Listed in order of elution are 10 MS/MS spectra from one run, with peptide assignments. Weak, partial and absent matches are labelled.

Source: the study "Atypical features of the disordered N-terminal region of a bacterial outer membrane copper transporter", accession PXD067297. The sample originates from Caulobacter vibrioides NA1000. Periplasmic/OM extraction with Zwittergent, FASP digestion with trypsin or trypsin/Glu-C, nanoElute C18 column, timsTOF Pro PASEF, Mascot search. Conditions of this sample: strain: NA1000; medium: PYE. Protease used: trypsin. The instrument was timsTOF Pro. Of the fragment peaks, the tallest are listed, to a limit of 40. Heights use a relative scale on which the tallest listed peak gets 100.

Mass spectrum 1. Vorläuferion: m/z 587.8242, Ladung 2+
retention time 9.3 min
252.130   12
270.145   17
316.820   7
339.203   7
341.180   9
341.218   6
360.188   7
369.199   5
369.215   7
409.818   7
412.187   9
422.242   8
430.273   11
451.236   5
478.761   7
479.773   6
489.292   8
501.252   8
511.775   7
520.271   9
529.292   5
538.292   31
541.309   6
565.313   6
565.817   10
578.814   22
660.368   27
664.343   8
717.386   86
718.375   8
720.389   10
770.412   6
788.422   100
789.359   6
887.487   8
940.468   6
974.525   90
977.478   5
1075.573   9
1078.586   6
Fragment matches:
ion	m/z
b3-H2O	270.145
b4-H2O	369.215
y10-H2O 2+	478.761
y11-H2O 2+	529.292
y11 2+	538.292
prec-H2O 2+	578.814
y6	660.368
y7	717.386
y8-H2O	770.412
y8	788.422
y9	887.487
b10-NH3	940.468
y10	974.525
y11	1075.573
Peptide: VTSVAGAGK[+57.0215]EAK
Reliability: 0.65
Alternatives: none

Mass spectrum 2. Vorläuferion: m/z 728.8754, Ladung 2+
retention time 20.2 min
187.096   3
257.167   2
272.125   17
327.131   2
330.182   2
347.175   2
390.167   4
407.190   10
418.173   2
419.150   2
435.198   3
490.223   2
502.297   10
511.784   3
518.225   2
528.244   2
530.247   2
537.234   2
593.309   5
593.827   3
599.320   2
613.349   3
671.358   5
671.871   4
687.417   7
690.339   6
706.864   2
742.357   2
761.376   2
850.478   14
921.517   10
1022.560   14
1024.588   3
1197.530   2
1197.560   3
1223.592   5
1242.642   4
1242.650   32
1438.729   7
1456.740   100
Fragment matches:
ion	m/z
b3	272.125
y5	502.297
y9 2+	511.784
b5-H2O	518.225
y10 2+	593.309
y12 2+	671.358
y6	687.417
y7	850.478
y8	921.517
y9	1022.560
b11	1197.560
y11	1242.650
prec	1456.740
Peptide: DVGYTAYK[+57.0215]GGQIK
Reliability: 0.75
Alternatives: none

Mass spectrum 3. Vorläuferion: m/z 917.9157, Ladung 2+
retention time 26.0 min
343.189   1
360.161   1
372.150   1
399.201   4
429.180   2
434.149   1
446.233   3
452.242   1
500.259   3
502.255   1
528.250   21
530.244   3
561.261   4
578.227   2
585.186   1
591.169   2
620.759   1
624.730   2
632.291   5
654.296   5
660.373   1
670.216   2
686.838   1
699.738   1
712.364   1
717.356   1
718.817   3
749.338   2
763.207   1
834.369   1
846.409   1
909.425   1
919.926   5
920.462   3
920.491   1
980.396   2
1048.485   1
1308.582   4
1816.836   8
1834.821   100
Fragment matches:
ion	m/z
b4	399.201
y5	446.233
b5	528.250
y6	561.261
y7	632.291
y13 2+	654.296
y14 2+	718.817
prec	1834.821
Peptide: PAVMEPYSDNVADGGGQK
Reliability: 0.90
Alternatives: none
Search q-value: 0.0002
Protein: Methyl-accepting chemotaxis protein (CCNA_02935, A0A0H3CDH1)
Order not fixed by the main ion series: P1-M4, P6-V11, G14-K18

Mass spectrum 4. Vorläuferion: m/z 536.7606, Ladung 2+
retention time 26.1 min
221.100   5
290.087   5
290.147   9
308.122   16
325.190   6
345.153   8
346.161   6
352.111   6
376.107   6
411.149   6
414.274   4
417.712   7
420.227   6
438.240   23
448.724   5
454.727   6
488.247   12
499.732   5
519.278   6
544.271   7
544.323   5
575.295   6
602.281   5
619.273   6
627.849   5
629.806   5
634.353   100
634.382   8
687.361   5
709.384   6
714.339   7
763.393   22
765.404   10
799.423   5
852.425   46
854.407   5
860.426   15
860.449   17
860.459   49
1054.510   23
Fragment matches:
ion	m/z
b3	308.122
y7-H2O 2+	417.712
y3	438.240
internal PVQY	488.247
y8-NH3 2+	499.732
y5	634.353
y7	852.425
Peptide: GYSMPVQYK
Reliability: 0.95
Alternatives: none
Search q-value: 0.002
Protein: aminomethyltransferase (gcvT, A0A0H3CD57)
Order not fixed by the main ion series: G1-Y2, P5-V6, Q7-K9

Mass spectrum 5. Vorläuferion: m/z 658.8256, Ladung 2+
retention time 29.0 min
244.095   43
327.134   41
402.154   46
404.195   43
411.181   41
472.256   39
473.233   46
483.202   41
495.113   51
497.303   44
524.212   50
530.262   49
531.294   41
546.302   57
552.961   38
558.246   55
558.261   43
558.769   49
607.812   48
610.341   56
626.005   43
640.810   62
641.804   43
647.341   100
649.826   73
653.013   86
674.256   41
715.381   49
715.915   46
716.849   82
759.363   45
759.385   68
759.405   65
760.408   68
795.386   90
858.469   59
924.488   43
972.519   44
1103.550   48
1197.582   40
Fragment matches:
ion	m/z
b2	244.095
b3-H2O	327.134
a5	530.262
y5	531.294
b5	558.261
prec-H2O 2+	649.826
y7	759.405
y8	858.469
y9	972.519
Peptide: DQTNVLDEAGVR
Reliability: 0.90
Alternatives: none
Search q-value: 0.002
Protein: Large ribosomal subunit protein uL10 (rplJ, B8GZW1)
Order not fixed by the main ion series: D1-Q2, L6-D7, E8-R12

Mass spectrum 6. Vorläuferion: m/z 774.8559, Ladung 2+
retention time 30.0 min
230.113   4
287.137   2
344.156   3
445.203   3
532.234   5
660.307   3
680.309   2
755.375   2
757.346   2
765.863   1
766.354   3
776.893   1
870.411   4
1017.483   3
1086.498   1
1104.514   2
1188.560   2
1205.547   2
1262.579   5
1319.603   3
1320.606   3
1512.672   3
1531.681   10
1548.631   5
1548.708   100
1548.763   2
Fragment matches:
ion	m/z
y2	230.113
y3	287.137
y4	344.156
y5	445.203
y6	532.234
b12 2+	660.307
b6	755.375
prec-H2O 2+	765.863
prec-NH3 2+	766.354
b7	870.411
b8	1017.483
b9-H2O	1086.498
b9	1104.514
b10	1205.547
b11	1262.579
b12	1319.603
b12 iso1	1320.606
prec	1548.708
Peptide: PRPEQFDFSTGGPN
Reliability: 0.99
Alternatives: none
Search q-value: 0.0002
Protein: TonB-dependent receptor (CCNA_00858, A0A0H3C6P3)
Order not fixed by the main ion series: P1-F6, P13-N14

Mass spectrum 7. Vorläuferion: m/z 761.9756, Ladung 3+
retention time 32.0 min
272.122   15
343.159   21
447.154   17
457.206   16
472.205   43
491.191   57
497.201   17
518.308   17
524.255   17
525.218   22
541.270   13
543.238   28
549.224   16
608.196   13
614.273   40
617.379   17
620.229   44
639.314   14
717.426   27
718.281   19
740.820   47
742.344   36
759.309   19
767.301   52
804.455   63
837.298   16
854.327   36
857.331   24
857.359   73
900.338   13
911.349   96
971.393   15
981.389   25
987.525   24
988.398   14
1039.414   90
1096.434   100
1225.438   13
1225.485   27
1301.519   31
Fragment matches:
ion	m/z
b3	272.122
b4	343.159
internal DMAE	447.154
b5	472.205
y4	491.191
b6	543.238
b7	614.273
y5	620.229
b8	742.344
y6	767.301
y7	854.327
b9	857.359
y8	911.349
y19 2+	971.393
b10	988.398
y10	1039.414
y11	1096.434
y12	1225.485
Peptide: AAEAEAAQDMAEGGAGSFEGDHY
Reliability: 0.99
Alternatives: none
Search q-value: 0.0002
Protein: Large ribosomal subunit protein bL9 (rplI, B8GVN4)
Order not fixed by the main ion series: A1-E3, G14-A15, G20-Y23

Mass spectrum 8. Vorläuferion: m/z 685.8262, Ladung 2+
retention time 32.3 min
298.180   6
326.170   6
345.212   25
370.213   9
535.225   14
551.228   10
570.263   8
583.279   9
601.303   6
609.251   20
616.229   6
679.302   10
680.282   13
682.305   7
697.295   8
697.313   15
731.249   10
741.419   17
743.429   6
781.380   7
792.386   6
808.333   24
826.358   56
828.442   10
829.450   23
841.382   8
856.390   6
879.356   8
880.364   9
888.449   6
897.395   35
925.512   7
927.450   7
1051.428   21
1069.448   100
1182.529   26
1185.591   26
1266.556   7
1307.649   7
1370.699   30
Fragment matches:
ion	m/z
internal PID	326.170
b6-NH3	609.251
b7-H2O	679.302
b7-NH3	680.282
b7	697.313
b8	826.358
b9-NH3	880.364
b9	897.395
b11-H2O	1051.428
b11	1069.448
b12	1182.529
Peptide: QPIDDGAEAGDIVA
Reliability: 0.90
Alternatives: none
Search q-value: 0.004
Protein: Large ribosomal subunit assembly factor BipA (bipA, A0A0H3C6J8)
Order not fixed by the main ion series: Q1-A7, G10-D11, V13-A14

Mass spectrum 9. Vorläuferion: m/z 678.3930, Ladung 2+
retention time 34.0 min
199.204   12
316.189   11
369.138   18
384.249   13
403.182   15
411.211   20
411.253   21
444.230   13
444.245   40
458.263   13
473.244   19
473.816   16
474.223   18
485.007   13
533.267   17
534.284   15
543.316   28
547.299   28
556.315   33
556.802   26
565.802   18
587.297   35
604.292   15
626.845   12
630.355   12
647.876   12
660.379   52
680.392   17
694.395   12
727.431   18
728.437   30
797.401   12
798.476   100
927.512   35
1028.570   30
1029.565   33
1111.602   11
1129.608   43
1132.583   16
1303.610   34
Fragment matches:
ion	m/z
internal ITT	316.189
internal TTEA	403.182
b4-H2O	411.253
y4	444.245
y5	543.316
y11-NH3 2+	556.802
y7	727.431
y8	798.476
y9	927.512
y10	1028.570
y10 iso1	1029.565
y11-H2O	1111.602
y11	1129.608
Peptide: LITTEAAIVEAPK
Reliability: 0.99
Alternatives: none
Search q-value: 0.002
Protein: Chaperonin GroEL (groEL, B8H163)
Order not fixed by the main ion series: A7-I8, E10-K13

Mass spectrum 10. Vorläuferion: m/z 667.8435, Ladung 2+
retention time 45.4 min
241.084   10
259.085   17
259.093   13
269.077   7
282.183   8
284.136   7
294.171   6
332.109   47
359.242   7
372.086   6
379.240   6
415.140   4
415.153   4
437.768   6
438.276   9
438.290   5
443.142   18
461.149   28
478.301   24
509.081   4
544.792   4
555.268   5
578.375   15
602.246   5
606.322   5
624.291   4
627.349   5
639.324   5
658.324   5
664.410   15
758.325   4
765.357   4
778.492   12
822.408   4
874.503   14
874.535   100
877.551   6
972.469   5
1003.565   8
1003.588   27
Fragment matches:
ion	m/z
internal EE-H2O	241.084
internal EE	259.093
b3	332.109
y8 2+	437.768
b4-H2O	443.142
b4	461.149
y4	478.301
y6	664.410
b7	758.325
y8	874.535
y9	1003.588
Peptide: SDEEPLSVLAFK
Reliability: 0.80
Alternatives: none